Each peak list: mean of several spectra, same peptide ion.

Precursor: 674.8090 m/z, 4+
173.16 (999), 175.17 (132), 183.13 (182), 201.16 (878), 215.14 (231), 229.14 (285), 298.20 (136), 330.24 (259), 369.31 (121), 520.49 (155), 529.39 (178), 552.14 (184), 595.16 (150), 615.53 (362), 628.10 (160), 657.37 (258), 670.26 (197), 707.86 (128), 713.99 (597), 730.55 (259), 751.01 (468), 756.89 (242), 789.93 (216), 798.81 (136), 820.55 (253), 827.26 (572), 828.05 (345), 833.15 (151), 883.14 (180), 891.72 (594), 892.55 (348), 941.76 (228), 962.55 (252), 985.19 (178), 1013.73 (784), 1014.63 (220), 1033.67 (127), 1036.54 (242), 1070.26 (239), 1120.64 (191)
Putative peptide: SLEVEIGSVEGHDDGDRHGTSGASER (prob. 99%)
Modifications: none | Elemental formula: C107H170N36O46 | Theoretical neutral mass: 2695.2070 Da | Intensity explained: 68% | Bond coverage: 14 of 25 | Order taken from the database: S1-L2, G15-D16, R17-E25
Peak assignments:
173.16 999 a2
175.17 132 y1
183.13 182 b2-H2O
201.16 878 b2
215.14 231 b4²⁺
229.14 285 n/a
298.20 136 n/a
330.24 259 b3
369.31 121 n/a
520.49 155 n/a
529.39 178 y10²⁺
552.14 184 y16³⁺
595.16 150 y17³⁺
615.53 362 y12²⁺
628.10 160 y18³⁺
657.37 258 n/a
670.26 197 n/a
707.86 128 n/a
713.99 597 y21³⁺
730.55 259 y14²⁺
751.01 468 n/a
756.89 242 y22³⁺
789.93 216 y23³⁺ or y15-H2O²⁺
798.81 136 y15²⁺
820.55 253 b16²⁺
827.26 572 y16²⁺
828.05 345 n/a
833.15 151 n/a
883.14 180 n/a
891.72 594 y17²⁺
892.55 348 n/a
941.76 228 y18²⁺
962.55 252 n/a
985.19 178 y19²⁺
1013.73 784 y20²⁺
1014.63 220 n/a
1033.67 127 n/a
1036.54 242 n/a
1070.26 239 y21²⁺
1120.64 191 n/a

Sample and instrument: The sample is from Zea mays. The fragments were produced by HCD. Fragment tolerance: 0.5 m/z.